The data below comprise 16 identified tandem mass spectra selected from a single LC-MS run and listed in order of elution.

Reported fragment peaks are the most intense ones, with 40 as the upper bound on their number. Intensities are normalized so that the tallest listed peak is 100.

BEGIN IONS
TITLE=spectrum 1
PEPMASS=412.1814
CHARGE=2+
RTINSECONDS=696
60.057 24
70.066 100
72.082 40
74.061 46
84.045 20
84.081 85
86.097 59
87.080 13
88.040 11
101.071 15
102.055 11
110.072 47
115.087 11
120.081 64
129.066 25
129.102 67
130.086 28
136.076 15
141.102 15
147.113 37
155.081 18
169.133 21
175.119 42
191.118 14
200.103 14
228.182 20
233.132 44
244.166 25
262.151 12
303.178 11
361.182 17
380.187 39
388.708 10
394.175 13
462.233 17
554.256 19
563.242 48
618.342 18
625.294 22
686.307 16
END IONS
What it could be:
#1 M[+15.9949]LSDADR: probable
Explained intensity: 22% | Bonds covered: 3 of 6 | Residues the ladder does not order: M1-L2, S3-D4, A5-D6
Identified fragments: 86.097 [immonium L/I] | 88.040 [immonium D] | 175.119 [y1] | 233.132 [a2] | 361.182 [y3] | 380.187 [precursor-CH4SO²⁺] | 563.242 [y5]

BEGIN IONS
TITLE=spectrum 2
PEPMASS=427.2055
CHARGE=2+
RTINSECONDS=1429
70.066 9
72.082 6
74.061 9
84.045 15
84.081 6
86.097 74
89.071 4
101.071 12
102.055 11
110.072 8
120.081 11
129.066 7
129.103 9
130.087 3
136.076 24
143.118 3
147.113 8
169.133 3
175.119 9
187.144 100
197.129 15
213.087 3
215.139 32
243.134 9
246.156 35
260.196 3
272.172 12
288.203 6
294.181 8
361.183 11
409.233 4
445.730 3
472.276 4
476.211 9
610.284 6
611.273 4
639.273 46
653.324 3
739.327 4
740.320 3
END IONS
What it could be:
#1 TLYDDAR: secure
Explained intensity: 66% | Bonds covered: 5 of 6 | Residues the ladder does not order: T1-L2
Identified fragments: 74.061 [a1] | 86.097 [immonium L/I] | 136.076 [immonium Y] | 175.119 [y1] | 187.144 [a2] | 197.129 [b2-H2O] | 215.139 [b2] | 246.156 [y2] | 361.183 [y3] | 476.211 [y4] | 639.273 [y5]

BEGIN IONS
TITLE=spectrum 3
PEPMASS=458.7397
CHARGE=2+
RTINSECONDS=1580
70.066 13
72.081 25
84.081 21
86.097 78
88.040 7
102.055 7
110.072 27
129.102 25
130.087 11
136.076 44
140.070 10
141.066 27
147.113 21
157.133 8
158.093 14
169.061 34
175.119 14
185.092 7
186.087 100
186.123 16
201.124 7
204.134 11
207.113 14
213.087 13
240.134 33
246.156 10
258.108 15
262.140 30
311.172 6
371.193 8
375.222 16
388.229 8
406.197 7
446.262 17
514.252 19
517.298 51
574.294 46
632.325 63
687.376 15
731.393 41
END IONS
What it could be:
#1 ANVDAALDK: secure
Explained intensity: 61% | Bonds covered: 7 of 8 | Residues the ladder does not order: A1-N2
Identified fragments: 72.081 [immonium V] | 84.081 [immonium K-NH3] | 86.097 [immonium L/I] | 88.040 [immonium D] | 129.102 [y1-H2O] | 130.087 [y1-NH3] | 147.113 [y1] | 158.093 [a2] | 169.061 [b2-NH3] | 186.087 [b2] | 258.108 [DAA internal] | 262.140 [y2] | 371.193 [DAAL internal] | 375.222 [y3] | 446.262 [y4] | 517.298 [y5] | 632.325 [y6] | 731.393 [y7]

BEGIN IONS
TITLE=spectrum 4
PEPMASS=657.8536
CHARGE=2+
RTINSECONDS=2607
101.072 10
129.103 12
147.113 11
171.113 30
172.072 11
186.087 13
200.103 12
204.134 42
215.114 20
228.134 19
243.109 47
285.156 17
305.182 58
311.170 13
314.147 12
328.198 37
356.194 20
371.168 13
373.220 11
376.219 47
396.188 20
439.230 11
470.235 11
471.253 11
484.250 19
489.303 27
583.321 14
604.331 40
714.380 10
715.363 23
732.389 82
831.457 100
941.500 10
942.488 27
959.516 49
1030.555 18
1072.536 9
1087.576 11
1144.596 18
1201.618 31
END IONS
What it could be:
#1 LGGGAQVQDLATGK: secure
Explained intensity: 89% | Bonds covered: 13 of 13 | Residues the ladder does not order: none
Identified fragments: 101.072 [immonium Q] | 129.103 [y1-H2O] | 147.113 [y1] | 171.113 [b2] | 172.072 [GGG internal] | 186.087 [GGA internal] | 200.103 [AQ internal] | 204.134 [y2] | 228.134 [b3] | 243.109 [GGGA internal] | 285.156 [b4] | 305.182 [y3] | 314.147 [GGAQ internal] | 328.198 [a5] | 356.194 [b5] | 376.219 [y4] | 471.253 [y9-H2O²⁺] | 484.250 [b6] | 489.303 [y5] | 583.321 [b7] | 604.331 [y6] | 714.380 [y7-H2O] | 715.363 [y7-NH3] | 732.389 [y7] | 831.457 [y8] | 941.500 [y9-H2O] | 942.488 [y9-NH3] | 959.516 [y9] | 1030.555 [y10] | 1087.576 [y11] | 1144.596 [y12] | 1201.618 [y13]

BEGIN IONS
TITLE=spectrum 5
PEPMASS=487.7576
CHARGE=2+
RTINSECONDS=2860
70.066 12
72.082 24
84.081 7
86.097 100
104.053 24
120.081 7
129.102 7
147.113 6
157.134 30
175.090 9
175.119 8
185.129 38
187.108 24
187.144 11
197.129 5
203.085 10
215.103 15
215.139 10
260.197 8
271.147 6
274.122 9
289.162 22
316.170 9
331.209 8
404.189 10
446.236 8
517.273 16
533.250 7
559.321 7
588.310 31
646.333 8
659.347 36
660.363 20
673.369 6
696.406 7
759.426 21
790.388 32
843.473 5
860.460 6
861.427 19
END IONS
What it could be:
#1 IAMAALDGGR: secure
Explained intensity: 62% | Bonds covered: 8 of 9 | Residues the ladder does not order: none
Identified fragments: 86.097 [immonium L/I] | 104.053 [immonium M] | 157.134 [a2] | 175.090 [AM-CO internal] | 175.119 [y1] | 185.129 [b2] | 203.085 [AM internal] | 274.122 [AMA internal] | 289.162 [y3] | 316.170 [b3] | 404.189 [y4] | 517.273 [y5] | 588.310 [y6] | 659.347 [y7] | 790.388 [y8] | 861.427 [y9]

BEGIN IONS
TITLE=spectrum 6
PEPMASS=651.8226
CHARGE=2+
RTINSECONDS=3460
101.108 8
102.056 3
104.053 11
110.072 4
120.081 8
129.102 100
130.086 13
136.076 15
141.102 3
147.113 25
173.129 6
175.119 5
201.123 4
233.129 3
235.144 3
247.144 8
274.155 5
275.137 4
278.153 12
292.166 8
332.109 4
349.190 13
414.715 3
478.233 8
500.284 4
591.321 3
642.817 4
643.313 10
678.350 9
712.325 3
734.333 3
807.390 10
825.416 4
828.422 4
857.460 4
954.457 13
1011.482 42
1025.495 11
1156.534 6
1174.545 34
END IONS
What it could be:
#1 KYGFESLEAMK: secure
Explained intensity: 89% | Bonds covered: 10 of 10 | Residues the ladder does not order: none
Identified fragments: 101.108 [a1] | 102.056 [immonium E] | 104.053 [immonium M] | 120.081 [immonium F] | 129.102 [y1-H2O] | 130.086 [y1-NH3] | 136.076 [immonium Y] | 147.113 [y1] | 173.129 [SL-CO internal] | 201.123 [SL internal] | 274.155 [b2-H2O] | 275.137 [b2-NH3] | 278.153 [y2] | 292.166 [b2] | 349.190 [b3] | 478.233 [y4] | 591.321 [y5] | 642.817 [precursor-H2O²⁺] | 643.313 [precursor-NH3²⁺] | 678.350 [y6] | 712.325 [b6] | 807.390 [y7] | 825.416 [b7] | 954.457 [b8] | 1011.482 [y9] | 1025.495 [b9] | 1156.534 [b10] | 1174.545 [y10]

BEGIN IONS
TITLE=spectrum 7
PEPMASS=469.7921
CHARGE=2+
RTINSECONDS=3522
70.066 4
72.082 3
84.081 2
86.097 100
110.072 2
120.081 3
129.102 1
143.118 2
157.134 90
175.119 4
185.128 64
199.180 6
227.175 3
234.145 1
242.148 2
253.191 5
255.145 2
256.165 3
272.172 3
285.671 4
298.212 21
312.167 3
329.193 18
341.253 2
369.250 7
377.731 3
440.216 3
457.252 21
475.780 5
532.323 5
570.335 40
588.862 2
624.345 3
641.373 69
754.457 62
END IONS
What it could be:
#1 ALLALQGPR: secure
Explained intensity: 93% | Bonds covered: 7 of 8 | Residues the ladder does not order: A1-L2
Identified fragments: 70.066 [immonium P] | 86.097 [immonium L/I] | 157.134 [a2] | 175.119 [y1] | 185.128 [b2] | 199.180 [LL-CO internal] | 227.175 [LL internal] | 242.148 [LQ internal] | 255.145 [y2-NH3] | 272.172 [y2] | 285.671 [y5²⁺] | 298.212 [b3] | 312.167 [y3-NH3] | 329.193 [y3] | 341.253 [a4] | 369.250 [b4] | 377.731 [y7²⁺] | 457.252 [y4] | 570.335 [y5] | 624.345 [y6-NH3] | 641.373 [y6] | 754.457 [y7]

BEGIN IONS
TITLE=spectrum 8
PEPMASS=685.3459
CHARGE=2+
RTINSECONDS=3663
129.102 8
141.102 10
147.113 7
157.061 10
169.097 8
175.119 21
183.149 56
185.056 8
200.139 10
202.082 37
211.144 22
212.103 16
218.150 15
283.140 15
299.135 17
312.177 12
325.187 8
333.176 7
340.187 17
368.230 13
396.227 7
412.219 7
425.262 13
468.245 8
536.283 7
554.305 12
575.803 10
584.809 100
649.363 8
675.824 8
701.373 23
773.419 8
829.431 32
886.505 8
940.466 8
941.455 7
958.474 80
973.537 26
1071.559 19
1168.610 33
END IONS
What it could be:
#1 SNPIEQFELHR: secure
Explained intensity: 77% | Bonds covered: 9 of 10 | Residues the ladder does not order: S1-N2
Identified fragments: 175.119 [y1] | 183.149 [PI-CO internal] | 185.056 [b2-NH3] | 202.082 [b2] | 211.144 [PI internal] | 212.103 [NP internal] | 299.135 [b3] | 312.177 [y2] | 325.187 [NPI internal] | 340.187 [PIE internal] | 412.219 [b4] | 425.262 [y3] | 468.245 [PIEQ internal] | 536.283 [y8²⁺] | 554.305 [y4] | 575.803 [y9-H2O²⁺] | 584.809 [y9²⁺] | 701.373 [y5] | 829.431 [y6] | 940.466 [y7-H2O] | 941.455 [y7-NH3] | 958.474 [y7] | 1071.559 [y8] | 1168.610 [y9]

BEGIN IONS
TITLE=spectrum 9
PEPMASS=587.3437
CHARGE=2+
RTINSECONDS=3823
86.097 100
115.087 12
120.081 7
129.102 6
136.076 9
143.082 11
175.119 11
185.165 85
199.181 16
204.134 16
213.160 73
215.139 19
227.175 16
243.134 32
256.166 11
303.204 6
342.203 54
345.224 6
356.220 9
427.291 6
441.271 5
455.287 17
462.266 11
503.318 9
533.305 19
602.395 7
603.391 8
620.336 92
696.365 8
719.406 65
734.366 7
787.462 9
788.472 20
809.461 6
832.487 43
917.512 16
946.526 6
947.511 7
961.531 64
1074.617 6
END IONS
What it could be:
#1 VLELVASSVTR: secure
Explained intensity: 74% | Bonds covered: 7 of 10 | Residues the ladder does not order: A6-S7, S8-T10
Identified fragments: 86.097 [immonium L/I] | 175.119 [y1] | 185.165 [a2] | 213.160 [b2] | 215.139 [LE-CO internal] | 243.134 [LE internal] | 342.203 [b3] | 356.220 [LEL internal] | 427.291 [a4] | 455.287 [b4] | 462.266 [y4] | 620.336 [y6] | 719.406 [y7] | 832.487 [y8] | 961.531 [y9] | 1074.617 [y10]

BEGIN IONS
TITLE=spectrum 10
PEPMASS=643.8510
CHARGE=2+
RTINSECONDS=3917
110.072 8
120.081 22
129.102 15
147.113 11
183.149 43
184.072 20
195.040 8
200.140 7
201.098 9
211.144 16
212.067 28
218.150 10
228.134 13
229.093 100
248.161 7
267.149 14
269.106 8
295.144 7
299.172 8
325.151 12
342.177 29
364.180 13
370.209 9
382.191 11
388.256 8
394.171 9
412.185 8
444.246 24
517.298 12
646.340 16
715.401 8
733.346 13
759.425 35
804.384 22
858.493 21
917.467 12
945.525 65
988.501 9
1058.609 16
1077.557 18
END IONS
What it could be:
#1 NNISVLEEQLK: secure
Explained intensity: 56% | Bonds covered: 8 of 10 | Residues the ladder does not order: Q9-L10
Identified fragments: 129.102 [y1-H2O] | 147.113 [y1] | 200.140 [NI-CO internal] | 201.098 [a2] | 212.067 [b2-NH3] | 228.134 [NI internal] | 229.093 [b2] | 325.151 [b3-NH3] | 342.177 [b3] | 388.256 [y3] | 412.185 [b4-NH3] | 517.298 [y4] | 646.340 [y5] | 759.425 [y6] | 858.493 [y7] | 945.525 [y8] | 1058.609 [y9]

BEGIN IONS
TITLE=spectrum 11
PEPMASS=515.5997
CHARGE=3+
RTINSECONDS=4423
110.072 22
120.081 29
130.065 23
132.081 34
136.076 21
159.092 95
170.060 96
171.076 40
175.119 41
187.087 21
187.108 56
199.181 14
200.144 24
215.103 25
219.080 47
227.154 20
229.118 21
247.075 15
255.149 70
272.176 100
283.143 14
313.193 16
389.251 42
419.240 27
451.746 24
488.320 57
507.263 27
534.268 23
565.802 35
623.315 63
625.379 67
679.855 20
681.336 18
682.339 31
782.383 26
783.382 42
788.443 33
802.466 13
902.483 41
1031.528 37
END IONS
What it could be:
#1 WIDVENYHVTLR: secure
Explained intensity: 57% | Bonds covered: 10 of 11 | Residues the ladder does not order: T10-L11
Identified fragments: 110.072 [immonium H] | 136.076 [immonium Y] | 159.092 [immonium W] | 175.119 [y1] | 187.108 [DV-CO internal] | 215.103 [DV internal] | 229.118 [ID internal] | 272.176 [a2] | 313.193 [y5²⁺] | 389.251 [y3] | 451.746 [y7²⁺] | 488.320 [y4] | 507.263 [y8-H2O²⁺] | 565.802 [y9²⁺] | 623.315 [y10²⁺] | 625.379 [y5] | 679.855 [y11²⁺] | 788.443 [y6] | 902.483 [y7] | 1031.528 [y8]
Likely co-fragmented peptide: DMTFDFPR, charge 2, m/z 514.73; its peaks: 247.075 [b2] | 419.240 [y3] | 534.268 [y4] | 681.336 [y5] | 782.383 [y6]

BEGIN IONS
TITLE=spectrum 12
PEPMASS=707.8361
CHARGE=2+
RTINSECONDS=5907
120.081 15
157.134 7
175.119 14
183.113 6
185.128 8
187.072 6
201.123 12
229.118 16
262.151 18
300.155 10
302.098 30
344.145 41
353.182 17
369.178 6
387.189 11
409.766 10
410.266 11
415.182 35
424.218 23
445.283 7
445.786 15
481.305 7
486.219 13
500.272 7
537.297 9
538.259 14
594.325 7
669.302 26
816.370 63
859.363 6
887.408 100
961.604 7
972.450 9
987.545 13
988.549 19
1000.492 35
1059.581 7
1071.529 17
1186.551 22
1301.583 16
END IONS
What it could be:
#1 IDDALAFMFESR: secure
Explained intensity: 72% | Bonds covered: 10 of 11 | Residues the ladder does not order: F9-E10
Identified fragments: 120.081 [immonium F] | 157.134 [AL-CO internal] | 175.119 [y1] | 185.128 [AL internal] | 187.072 [DA internal] | 201.123 [a2] | 229.118 [b2] | 262.151 [y2] | 300.155 [DAL internal] | 302.098 [DDA internal] | 344.145 [b3] | 387.189 [a4] | 415.182 [b4] | 538.259 [y4] | 669.302 [y5] | 816.370 [y6] | 887.408 [y7] | 1000.492 [y8] | 1071.529 [y9] | 1186.551 [y10] | 1301.583 [y11]

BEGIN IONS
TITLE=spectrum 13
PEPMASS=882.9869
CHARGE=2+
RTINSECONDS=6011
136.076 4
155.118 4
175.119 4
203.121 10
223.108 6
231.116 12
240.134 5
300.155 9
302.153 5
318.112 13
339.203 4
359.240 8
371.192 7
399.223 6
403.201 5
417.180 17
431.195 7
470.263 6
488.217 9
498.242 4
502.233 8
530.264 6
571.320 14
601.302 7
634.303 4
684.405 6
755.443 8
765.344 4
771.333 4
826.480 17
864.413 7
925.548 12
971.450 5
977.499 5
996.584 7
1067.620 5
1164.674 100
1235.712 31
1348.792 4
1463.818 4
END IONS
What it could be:
#1 VMADIAPAAVAALPDALR: secure
Explained intensity: 80% | Bonds covered: 14 of 17 | Residues the ladder does not order: V1-M2, P14-D15, A16-L17
Identified fragments: 175.119 [y1] | 203.121 [a2] | 231.116 [b2] | 240.134 [APA internal] | 300.155 [ADI internal] | 302.153 [b3] | 318.112 [MAD internal] | 339.203 [PAAV internal] | 359.240 [y3] | 371.192 [ADIA internal] | 417.180 [b4] | 431.195 [MADI internal] | 530.264 [b5] | 571.320 [y5] | 601.302 [b6] | 684.405 [y6] | 755.443 [y7] | 826.480 [y8] | 925.548 [y9] | 996.584 [y10] | 1067.620 [y11] | 1164.674 [y12] | 1235.712 [y13] | 1348.792 [y14] | 1463.818 [y15]

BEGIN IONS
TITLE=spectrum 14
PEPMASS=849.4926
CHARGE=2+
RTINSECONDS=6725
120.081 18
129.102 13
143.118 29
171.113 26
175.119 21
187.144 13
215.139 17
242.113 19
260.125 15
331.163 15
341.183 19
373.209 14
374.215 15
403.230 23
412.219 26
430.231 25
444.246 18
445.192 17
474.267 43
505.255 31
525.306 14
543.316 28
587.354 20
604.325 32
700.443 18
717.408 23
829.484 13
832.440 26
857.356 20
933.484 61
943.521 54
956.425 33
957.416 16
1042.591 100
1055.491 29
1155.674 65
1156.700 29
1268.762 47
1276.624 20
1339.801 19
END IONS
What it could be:
#1 AVSTALIVNELIANAAK: secure
Explained intensity: 58% | Bonds covered: 11 of 16 | Residues the ladder does not order: A1-V2, S3-T4, N14-K17
Identified fragments: 129.102 [y1-H2O] | 143.118 [a2] | 171.113 [b2] | 242.113 [STA-H2O internal] | 260.125 [STA internal] | 341.183 [b4-H2O] | 373.209 [STAL internal] | 403.230 [y4] | 412.219 [b5-H2O] | 430.231 [b5] | 474.267 [y5] | 525.306 [b6-H2O] | 543.316 [b6] | 587.354 [y6] | 700.443 [y7] | 829.484 [y8] | 943.521 [y9] | 1042.591 [y10] | 1155.674 [y11] | 1268.762 [y12] | 1339.801 [y13]

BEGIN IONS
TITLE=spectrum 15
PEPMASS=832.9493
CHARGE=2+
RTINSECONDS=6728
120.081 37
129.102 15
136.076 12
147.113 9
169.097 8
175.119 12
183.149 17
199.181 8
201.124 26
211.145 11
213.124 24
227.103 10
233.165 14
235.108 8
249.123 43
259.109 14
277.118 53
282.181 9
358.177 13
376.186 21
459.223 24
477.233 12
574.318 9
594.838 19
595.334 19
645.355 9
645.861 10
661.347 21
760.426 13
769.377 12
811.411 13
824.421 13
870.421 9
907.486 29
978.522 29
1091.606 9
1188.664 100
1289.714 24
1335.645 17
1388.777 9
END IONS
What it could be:
#1 EFVTPLAFVSLANEK: secure
Explained intensity: 79% | Bonds covered: 10 of 14 | Residues the ladder does not order: E1-F2, L11-E14
Identified fragments: 120.081 [immonium F] | 129.102 [y1-H2O] | 147.113 [y1] | 183.149 [PL-CO internal] | 201.124 [VT internal] | 211.145 [PL internal] | 249.123 [a2] | 259.109 [b2-H2O] | 277.118 [b2] | 282.181 [PLA internal] | 358.177 [b3-H2O] | 376.186 [b3] | 459.223 [b4-H2O] | 477.233 [b4] | 574.318 [y5] | 594.838 [y11²⁺] | 595.334 [y11²⁺ 13C] | 645.355 [y12²⁺] | 645.861 [y12²⁺ 13C] | 661.347 [y6] | 760.426 [y7] | 907.486 [y8] | 978.522 [y9] | 1091.606 [y10] | 1188.664 [y11] | 1289.714 [y12] | 1388.777 [y13]

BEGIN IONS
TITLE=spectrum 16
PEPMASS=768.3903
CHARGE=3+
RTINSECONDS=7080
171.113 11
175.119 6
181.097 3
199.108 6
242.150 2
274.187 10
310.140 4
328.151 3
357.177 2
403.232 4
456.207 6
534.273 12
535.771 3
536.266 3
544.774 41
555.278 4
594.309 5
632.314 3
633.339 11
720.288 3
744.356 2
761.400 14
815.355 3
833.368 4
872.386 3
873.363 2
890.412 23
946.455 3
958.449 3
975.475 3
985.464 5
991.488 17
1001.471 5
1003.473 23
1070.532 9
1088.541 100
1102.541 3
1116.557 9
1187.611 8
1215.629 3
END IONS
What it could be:
#1 GLADQFEEILVPTEQVMEVR: secure
Explained intensity: 87% | Bonds covered: 13 of 19 | Residues the ladder does not order: G1-L2, Q5-I9, T13-E14
Identified fragments: 171.113 [b2] | 175.119 [y1] | 181.097 [PT-H2O internal] | 199.108 [PT internal] | 242.150 [b3] | 274.187 [y2] | 310.140 [PTE-H2O internal] | 328.151 [PTE internal] | 357.177 [b4] | 403.232 [y3] | 456.207 [PTEQ internal] | 534.273 [y4] | 535.771 [y9-H2O²⁺] | 536.266 [y9-NH3²⁺] | 544.774 [y9²⁺] | 555.278 [PTEQV internal] | 594.309 [y10²⁺] | 633.339 [y5] | 761.400 [y6] | 872.386 [b8-H2O] | 873.363 [b8-NH3] | 975.475 [a9] | 985.464 [b9-H2O] | 991.488 [y8] | 1003.473 [b9] | 1070.532 [y9-H2O] | 1088.541 [y9] | 1116.557 [b10] | 1187.611 [y10] | 1215.629 [b11]

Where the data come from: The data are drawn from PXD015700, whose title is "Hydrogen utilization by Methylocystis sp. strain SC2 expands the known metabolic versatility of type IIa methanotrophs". The origin of the sample is Methylocystis hydrogenophila. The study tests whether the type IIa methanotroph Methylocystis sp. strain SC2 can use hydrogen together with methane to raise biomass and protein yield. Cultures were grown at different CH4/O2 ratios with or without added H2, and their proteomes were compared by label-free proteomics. Sample conditions: strain: SC2; material: cells. Proteolytic enzyme: trypsin. Instrument used: Q Exactive.